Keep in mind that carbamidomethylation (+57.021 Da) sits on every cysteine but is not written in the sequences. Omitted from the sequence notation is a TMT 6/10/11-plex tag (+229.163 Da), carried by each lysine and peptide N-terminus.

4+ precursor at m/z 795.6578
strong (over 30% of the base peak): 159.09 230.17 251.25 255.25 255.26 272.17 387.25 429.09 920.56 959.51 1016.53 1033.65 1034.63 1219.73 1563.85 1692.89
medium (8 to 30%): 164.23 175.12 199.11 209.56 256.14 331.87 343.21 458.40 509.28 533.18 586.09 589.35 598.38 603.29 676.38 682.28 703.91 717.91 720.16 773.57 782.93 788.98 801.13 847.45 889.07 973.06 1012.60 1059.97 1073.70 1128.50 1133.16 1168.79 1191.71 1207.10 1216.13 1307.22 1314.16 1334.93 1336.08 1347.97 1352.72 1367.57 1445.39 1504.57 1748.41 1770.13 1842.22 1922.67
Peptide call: AKDFIWSQEEPENMGPWSFVAPR
Match confidence: confident, 99%
Modified residues: only the fixed ones
Formula: C141[13C]8H217N33[15N]2O40S
Theoretical neutral mass: 3178.5952 Da
Mass error: +2.2 ppm
Cleavages seen: 14 of 22
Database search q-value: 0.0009
Precursor neutral mass: 3178.602 Da
Fragment ions:
imm W	159.09
y1	175.12
tag ion	230.17
y2	272.17
y3	343.21
b3^2	387.25
y5	589.35
y6	676.38
b8^2	717.91
b4	920.56
y8	959.51
y9	1016.53
b5	1033.65
b6	1219.73
b9	1563.85
b10	1692.89

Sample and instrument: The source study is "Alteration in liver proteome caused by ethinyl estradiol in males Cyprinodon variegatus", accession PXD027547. The material is from Cyprinodon variegatus. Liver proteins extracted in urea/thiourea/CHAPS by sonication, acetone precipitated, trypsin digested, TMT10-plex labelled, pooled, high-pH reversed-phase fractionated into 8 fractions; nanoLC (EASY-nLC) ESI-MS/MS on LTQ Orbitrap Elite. For digestion, trypsin was used. Measurements were performed with LTQ Orbitrap Elite as the instrument.